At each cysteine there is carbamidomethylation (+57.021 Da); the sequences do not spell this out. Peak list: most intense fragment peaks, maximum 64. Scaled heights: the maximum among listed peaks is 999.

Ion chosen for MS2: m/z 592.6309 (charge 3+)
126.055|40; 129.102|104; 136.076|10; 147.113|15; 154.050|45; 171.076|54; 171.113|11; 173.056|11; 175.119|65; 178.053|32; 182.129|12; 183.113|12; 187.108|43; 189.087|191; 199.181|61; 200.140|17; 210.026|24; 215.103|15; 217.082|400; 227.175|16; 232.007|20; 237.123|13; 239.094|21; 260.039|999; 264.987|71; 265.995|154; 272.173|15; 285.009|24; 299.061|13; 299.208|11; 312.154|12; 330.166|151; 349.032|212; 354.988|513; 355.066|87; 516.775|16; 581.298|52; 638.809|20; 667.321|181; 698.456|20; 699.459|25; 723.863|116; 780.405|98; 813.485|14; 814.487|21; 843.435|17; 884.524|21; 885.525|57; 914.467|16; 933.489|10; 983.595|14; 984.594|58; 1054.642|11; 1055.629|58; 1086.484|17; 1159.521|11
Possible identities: {"SELLGDETAGEETIRR": "90%"}
Modified residues: none
Formula: C72H122N22O30
Theoretical neutral mass: 1774.8697 Da
Error: +0.6 ppm
Matched intensity: 31%
Protein match: Uncharacterized protein (LtaPh_3665300, A0A640L1S8)
Location: 136-151
Species: Leishmania tarentolae
Neutral mass: 1774.871 Da
Order not fixed by the main ion series: S1-E2, T8-R15
Annotated peaks:
b2: 217.082
a2: 189.087
y12 2+: 667.321
b3: 330.166
y13 2+: 723.863
y14 2+: 780.405
y1: 175.119
y10 2+: 581.298
y11 2+: 638.809
y7-NH3: 843.435
y9 2+: 516.775
y8-NH3: 914.467
b3-H2O: 312.154
Likely co-fragmented peptide: KAVADSILLPR (2+, m/z 591.86): b2 200.140, y2 272.173, b3 299.208, y6 698.456, y7 813.485, y8 884.524

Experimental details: Species listed for the study: Leishmania tarentolae and Trypanosoma cruzi cruzi. The peptides result from digestion with trypsin. Acquisition: HCD on Q Exactive.